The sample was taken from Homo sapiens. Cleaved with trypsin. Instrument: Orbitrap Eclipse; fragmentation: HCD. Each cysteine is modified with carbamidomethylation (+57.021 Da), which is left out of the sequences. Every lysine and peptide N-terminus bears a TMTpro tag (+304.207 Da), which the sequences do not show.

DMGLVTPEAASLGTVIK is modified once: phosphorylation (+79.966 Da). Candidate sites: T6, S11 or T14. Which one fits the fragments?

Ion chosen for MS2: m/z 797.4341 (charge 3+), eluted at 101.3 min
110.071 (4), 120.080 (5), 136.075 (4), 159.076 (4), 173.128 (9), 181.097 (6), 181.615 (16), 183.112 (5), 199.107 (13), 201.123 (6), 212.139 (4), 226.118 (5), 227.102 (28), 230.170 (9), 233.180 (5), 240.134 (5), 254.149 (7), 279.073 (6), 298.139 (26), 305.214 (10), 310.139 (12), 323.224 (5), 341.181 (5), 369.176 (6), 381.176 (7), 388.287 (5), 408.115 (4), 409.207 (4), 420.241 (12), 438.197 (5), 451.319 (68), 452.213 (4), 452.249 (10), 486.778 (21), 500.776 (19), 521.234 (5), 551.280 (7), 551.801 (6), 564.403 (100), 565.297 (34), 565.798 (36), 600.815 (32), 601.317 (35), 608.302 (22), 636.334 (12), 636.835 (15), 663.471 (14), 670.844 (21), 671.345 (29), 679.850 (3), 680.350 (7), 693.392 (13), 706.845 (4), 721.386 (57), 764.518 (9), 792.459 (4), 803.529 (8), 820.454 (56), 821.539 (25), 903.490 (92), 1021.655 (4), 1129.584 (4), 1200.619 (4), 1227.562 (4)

Assigned site T6: DMGLVT[Phospho]PEAASLGTVIK. It is T6, and not S11, that fits y_7 at 1021.655 and b_8 at 1227.562. Placement on T6 fits y_4 at 764.518, y_5 at 821.539 and y_7 at 1021.655; placement on T14 does not.

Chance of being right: 99%
Peak labels: 451.319 -> y_1 | 564.403 -> y_2 | 663.471 -> y_3 | 764.518 -> y_4 | 821.539 -> y_5 | 1021.655 -> y_7 | 420.241 -> b_1 | 551.280 -> b_2 | 608.302 -> b_3 | 721.386 -> b_4 | 820.454 -> b_5 | 1227.562 -> b_8 | 803.529 -> y_5-H2O | 903.490 -> b_6-H3PO4 | 1129.584 -> b_8-H3PO4 | 1200.619 -> b_9-H3PO4 | 693.392 -> a_4 | 792.459 -> a_5 | 159.076 -> AS internal | 173.128 -> SL-CO internal | 183.112 -> SL-H2O internal | 199.107 -> PE-CO internal | 201.123 -> SL internal | 227.102 -> PE internal | 279.073 -> T[Phospho]P internal | 298.139 -> PEA internal | 369.176 -> PEAA internal | 408.115 -> T[Phospho]PE internal | 305.214 -> tag ion